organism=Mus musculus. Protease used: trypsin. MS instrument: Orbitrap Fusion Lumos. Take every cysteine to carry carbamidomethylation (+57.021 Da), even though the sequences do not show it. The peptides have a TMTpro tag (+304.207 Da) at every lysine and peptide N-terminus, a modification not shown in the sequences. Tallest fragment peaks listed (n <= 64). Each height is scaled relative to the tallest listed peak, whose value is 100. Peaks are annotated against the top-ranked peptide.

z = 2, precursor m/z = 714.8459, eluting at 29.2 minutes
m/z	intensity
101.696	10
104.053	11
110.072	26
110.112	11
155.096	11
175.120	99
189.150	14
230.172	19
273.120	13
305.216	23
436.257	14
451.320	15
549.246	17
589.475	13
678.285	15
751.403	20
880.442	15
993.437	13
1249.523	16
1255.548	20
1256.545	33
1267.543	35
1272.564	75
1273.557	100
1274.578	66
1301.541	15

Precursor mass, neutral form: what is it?
1427.677 Da, i.e. (m/z − 1.00728) × 2.

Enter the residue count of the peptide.
The peptide is 9 residues long.

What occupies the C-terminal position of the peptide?
R = arginine.

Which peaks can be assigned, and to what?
[(175.120, "y(1) +R"), (549.246, "y(4) +QMD"), (678.285, "y(5) +E"), (993.437, "y(8) +SVE"), (436.257, "b(1) +M"), (751.403, "b(4) +SVE"), (880.442, "b(5) +E"), (273.120, "y(2)-NH3"), (104.053, "immonium M"), (305.216, "cleaved tag")]

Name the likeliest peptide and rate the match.
MSVEEQMDR
Certainty: near certain, 99%
Lower-ranked matches: n/a

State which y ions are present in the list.
y1, y4, y5 and y8.

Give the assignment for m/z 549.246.
m/z 549.246 is labelled y(4), which refers to the last 4 residues (QMDR), charge 1+.

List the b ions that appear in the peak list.
b1, b4 and b5.